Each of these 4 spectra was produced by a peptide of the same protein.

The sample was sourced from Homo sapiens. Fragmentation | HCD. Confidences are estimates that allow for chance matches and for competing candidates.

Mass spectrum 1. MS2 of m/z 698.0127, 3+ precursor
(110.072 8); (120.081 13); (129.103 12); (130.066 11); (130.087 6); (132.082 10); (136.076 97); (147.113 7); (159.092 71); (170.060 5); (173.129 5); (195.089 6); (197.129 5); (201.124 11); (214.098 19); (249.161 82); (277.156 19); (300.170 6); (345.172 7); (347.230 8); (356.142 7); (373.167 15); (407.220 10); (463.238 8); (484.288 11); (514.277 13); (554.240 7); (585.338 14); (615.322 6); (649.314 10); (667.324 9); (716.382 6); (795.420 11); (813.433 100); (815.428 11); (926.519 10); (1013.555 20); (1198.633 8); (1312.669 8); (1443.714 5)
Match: YLWWMNGQSLPMTHSLK
Est. probability: 99%
Other possibilities: none
Peak labels: 147.113 y1 | 347.230 y3 | 484.288 y4 | 585.338 y5 | 716.382 y6 | 813.433 y7 | 407.220 y7++ | 926.519 y8 | 1013.555 y9 | 1198.633 y11 | 1312.669 y12 | 1443.714 y13 | 277.156 b2 | 463.238 b3 | 649.314 b4 | 129.103 y1-H2O | 130.087 y1-NH3 | 795.420 y7-H2O | 249.161 a2 | 173.129 internal SL-CO | 201.124 internal SL | 300.170 internal LW | 345.172 internal WW-CO | 373.167 internal WW | 554.240 internal PMTHS | 667.324 internal PMTHSL | 110.072 Imm-H | 136.076 Imm-Y | 159.092 Imm-W

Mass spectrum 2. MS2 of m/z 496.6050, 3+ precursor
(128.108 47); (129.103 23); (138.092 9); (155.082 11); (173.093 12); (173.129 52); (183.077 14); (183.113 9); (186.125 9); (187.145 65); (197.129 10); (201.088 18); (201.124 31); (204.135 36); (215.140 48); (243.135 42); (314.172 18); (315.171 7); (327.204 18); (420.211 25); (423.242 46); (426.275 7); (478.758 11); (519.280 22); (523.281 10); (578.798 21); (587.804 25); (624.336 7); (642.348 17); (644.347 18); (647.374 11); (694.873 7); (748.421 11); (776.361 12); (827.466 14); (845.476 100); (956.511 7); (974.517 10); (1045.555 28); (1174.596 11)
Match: VTIEAEPTKVSEGK
Est. probability: 99%
Other possibilities: none
Peak labels: 204.135 y2 | 420.211 y4 | 519.280 y5 | 647.374 y6 | 748.421 y7 | 845.476 y8 | 423.242 y8++ | 974.517 y9 | 1045.555 y10 | 523.281 y10++ | 1174.596 y11 | 587.804 y11++ | 644.347 y12++ | 694.873 y13++ | 201.124 b2 | 129.103 y1-H2O | 186.125 y2-H2O | 315.171 y3-H2O | 827.466 y8-H2O | 956.511 y9-H2O | 478.758 y9-H2O++ | 578.798 y11-H2O++ | 183.113 b2-H2O | 173.129 a2 | 173.093 internal EA-CO | 183.077 internal EA-H2O | 187.145 internal TI-CO | 197.129 internal TI-H2O | 201.088 internal EA | 215.140 internal TI | 243.135 internal IE | 314.172 internal IEA | 327.204 internal PTK | 426.275 internal PTKV | 642.348 internal PTKVSE

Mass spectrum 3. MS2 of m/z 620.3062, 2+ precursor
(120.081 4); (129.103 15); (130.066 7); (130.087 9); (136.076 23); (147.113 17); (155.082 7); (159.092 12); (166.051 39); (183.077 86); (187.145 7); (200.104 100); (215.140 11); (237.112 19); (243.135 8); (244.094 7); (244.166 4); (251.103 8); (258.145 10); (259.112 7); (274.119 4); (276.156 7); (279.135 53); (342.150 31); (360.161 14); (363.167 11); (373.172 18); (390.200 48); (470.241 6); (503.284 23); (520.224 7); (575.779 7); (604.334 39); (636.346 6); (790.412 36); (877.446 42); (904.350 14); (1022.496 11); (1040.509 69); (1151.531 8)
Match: AQYSWTINEK
Est. probability: 99%
Other possibilities: none
Peak labels: 147.113 y1 | 276.156 y2 | 390.200 y3 | 503.284 y4 | 604.334 y5 | 790.412 y6 | 877.446 y7 | 1040.509 y8 | 200.104 b2 | 363.167 b3 | 129.103 y1-H2O | 130.087 y1-NH3 | 258.145 y2-H2O | 373.172 y3-NH3 | 1022.496 y8-H2O | 1151.531 y9-NH3 | 575.779 y9-H2O++ | 183.077 b2-NH3 | 187.145 internal TI-CO | 215.140 internal TI | 244.094 internal NE | 251.103 internal YS | 274.119 internal SW | 136.076 Imm-Y | 159.092 Imm-W

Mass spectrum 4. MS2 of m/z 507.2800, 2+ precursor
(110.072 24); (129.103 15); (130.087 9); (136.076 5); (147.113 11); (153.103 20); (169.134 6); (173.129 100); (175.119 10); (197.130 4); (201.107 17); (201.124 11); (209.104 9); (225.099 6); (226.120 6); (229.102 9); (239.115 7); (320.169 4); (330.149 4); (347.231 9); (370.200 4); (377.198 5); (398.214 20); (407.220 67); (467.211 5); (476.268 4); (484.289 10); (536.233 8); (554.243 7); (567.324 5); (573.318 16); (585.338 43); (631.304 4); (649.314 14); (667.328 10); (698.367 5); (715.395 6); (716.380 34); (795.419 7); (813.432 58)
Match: SLPMTHSLK
Est. probability: 99%
Other possibilities: none
Peak labels: 147.113 y1 | 347.231 y3 | 484.289 y4 | 585.338 y5 | 716.380 y6 | 813.432 y7 | 407.220 y7++ | 201.124 b2 | 667.328 b6 | 129.103 y1-H2O | 130.087 y1-NH3 | 567.324 y5-H2O | 698.367 y6-H2O | 795.419 y7-H2O | 398.214 y7-H2O++ | 649.314 b6-H2O | 173.129 a2 | 201.107 internal PM-CO | 225.099 internal HS | 229.102 internal PM | 239.115 internal TH | 330.149 internal PMT | 467.211 internal PMTH | 554.243 internal PMTHS | 110.072 Imm-H

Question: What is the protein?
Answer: Pregnancy-specific beta-1-glycoprotein 1 (PSG1, P11464).

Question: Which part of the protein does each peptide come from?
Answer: VTIEAEPTKVSEGK (36-49), YLWWMNGQSLPMTHSLK (178-194), SLPMTHSLK (186-194), AQYSWTINEK (362-371).

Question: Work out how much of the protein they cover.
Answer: They account for 41 of the protein's 419 residues (10%).